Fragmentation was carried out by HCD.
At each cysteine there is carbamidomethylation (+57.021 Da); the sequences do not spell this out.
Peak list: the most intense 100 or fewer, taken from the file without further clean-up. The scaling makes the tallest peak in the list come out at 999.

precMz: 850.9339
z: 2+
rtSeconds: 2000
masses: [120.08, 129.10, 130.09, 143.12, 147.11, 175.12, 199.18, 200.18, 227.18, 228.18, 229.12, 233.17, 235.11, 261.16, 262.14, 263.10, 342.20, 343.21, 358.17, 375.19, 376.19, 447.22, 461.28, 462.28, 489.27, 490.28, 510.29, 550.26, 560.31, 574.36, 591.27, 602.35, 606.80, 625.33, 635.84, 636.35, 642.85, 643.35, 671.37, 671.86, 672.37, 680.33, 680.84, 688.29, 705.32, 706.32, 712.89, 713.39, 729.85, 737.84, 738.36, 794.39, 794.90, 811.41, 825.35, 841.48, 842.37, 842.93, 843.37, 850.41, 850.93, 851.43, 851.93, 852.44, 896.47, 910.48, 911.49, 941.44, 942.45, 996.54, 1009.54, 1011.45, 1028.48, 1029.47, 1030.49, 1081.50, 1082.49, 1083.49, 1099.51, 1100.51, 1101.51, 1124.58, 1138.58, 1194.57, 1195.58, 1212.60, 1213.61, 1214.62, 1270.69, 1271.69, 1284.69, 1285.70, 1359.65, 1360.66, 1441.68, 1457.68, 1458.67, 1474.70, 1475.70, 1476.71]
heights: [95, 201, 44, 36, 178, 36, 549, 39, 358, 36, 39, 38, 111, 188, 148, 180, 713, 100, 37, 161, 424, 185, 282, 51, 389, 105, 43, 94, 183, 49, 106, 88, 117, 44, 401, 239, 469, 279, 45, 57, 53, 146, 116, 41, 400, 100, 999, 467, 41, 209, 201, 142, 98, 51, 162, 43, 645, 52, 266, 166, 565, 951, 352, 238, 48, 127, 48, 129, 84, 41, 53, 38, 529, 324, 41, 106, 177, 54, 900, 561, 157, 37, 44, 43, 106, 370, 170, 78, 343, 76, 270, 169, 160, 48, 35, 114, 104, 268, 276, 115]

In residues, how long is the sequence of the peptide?
Residues: 15.

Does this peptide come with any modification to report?
Nope.

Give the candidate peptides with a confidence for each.
- IIDFLASVHNTDNNK - very strong, 99%

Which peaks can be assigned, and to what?
147.11  y1
261.16  y2
375.19  y3
591.27  y5
705.32  y6
842.37  y7
941.44  y8
1028.48  y9
1099.51  y10
550.26  y10²⁺
1212.60  y11
606.80  y11²⁺
1359.65  y12
680.33  y12²⁺
1474.70  y13
737.84  y13²⁺
794.39  y14²⁺
227.18  b2
342.20  b3
489.27  b4
602.35  b5
996.54  b9
129.10  y1-H2O
130.09  y1-NH3
358.17  y3-NH3
688.29  y6-NH3
825.35  y7-NH3
1011.45  y9-NH3
1081.50  y10-H2O
1082.49  y10-NH3
1195.58  y11-NH3
1457.68  y13-NH3
841.48  b8-H2O
199.18  a2
461.28  a4
574.36  a5
850.93  precursor²⁺
229.12  internal ID
235.11  internal DF-CO
263.10  internal DF
376.19  internal IDF
447.22  internal DFLA
120.08  F immonium
200.18  a2 13C
228.18  b2 13C
343.21  b3 13C
462.28  a4 13C
490.28  b4 13C
680.84  y12²⁺ 13C
706.32  y6 13C
794.90  y14²⁺ 13C
843.37  y7 13C
851.43  precursor²⁺ 13C
851.93  precursor²⁺ 13C2
942.45  y8 13C
1029.47  y9 13C
1100.51  y10 13C
1101.51  y10 13C2
1213.61  y11 13C
1214.62  y11 13C2
1360.66  y12 13C
1458.67  y13-NH3 13C
1475.70  y13 13C
1476.71  y13 13C2